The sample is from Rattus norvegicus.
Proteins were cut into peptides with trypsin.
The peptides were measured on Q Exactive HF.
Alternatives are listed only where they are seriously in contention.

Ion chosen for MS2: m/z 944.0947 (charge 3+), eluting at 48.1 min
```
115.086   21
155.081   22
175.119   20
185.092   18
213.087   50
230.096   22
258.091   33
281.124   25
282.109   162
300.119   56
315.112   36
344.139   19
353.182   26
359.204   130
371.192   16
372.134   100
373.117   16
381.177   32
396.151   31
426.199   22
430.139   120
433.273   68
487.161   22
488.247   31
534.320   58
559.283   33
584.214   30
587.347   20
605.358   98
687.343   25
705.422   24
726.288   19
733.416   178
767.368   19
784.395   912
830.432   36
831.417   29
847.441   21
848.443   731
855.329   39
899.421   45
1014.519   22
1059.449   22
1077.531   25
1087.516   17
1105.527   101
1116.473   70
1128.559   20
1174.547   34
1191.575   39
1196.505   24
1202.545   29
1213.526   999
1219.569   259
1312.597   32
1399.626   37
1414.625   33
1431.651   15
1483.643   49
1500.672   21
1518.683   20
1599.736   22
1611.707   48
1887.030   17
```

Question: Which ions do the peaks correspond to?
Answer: y1 at 175.119, y3 at 359.204, y4 at 488.247, y5 at 559.283, y7 at 687.343, y8 at 784.395, y9 at 899.421, y10 at 1059.449, y11 at 1116.473, y12 at 1213.526, y13 at 1312.597, y14 at 1399.626, y16 at 1611.707, b1 at 433.273, b2 at 534.320, b3 at 605.358, b4 at 733.416, b5 at 848.443, b7 at 1105.527, b8 at 1219.569, b10 at 1431.651, b11 at 1518.683, y8-NH3 at 767.368, y12-NH3 at 1196.505, b3-H2O at 587.347, b5-H2O at 830.432, b5-NH3 at 831.417, b7-H2O at 1087.516, b8-NH3 at 1202.545, b10-NH3 at 1414.625, b11-H2O at 1500.672, b12-H2O at 1599.736, a4 at 705.422, a7 at 1077.531, a8 at 1191.575, int. PG at 155.081, int. PS at 185.092, int. DP at 213.087, int. PC[Carbamidomethyl]-CO at 230.096, int. PC[Carbamidomethyl] at 258.091, int. PDS-H2O at 282.109, int. PDS at 300.119, int. PGC[Carbamidomethyl] at 315.112, int. PC[Carbamidomethyl]N at 372.134, int. DPC[Carbamidomethyl] at 373.117, int. PGAAE at 426.199, int. PGC[Carbamidomethyl]D at 430.139, int. DPC[Carbamidomethyl]N at 487.161, int. PC[Carbamidomethyl]NPD at 584.214

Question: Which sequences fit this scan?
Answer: [TMTpro]-QTAQDPC[Carbamidomethyl]NPDSVPGC[Carbamidomethyl]DPGAAEPSR
Estimated probability: 0.99

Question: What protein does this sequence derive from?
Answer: tRNA (cytosine(34)-C(5))-methyltransferase (Nsun2, D4A3S8), residues 759 to 782.

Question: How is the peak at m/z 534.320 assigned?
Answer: It is b2 at m/z 534.320: the first 2 residues (QT), charge 1+.

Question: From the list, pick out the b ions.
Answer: b1, b2, b3, b4, b5, b7, b8, b10 and b11.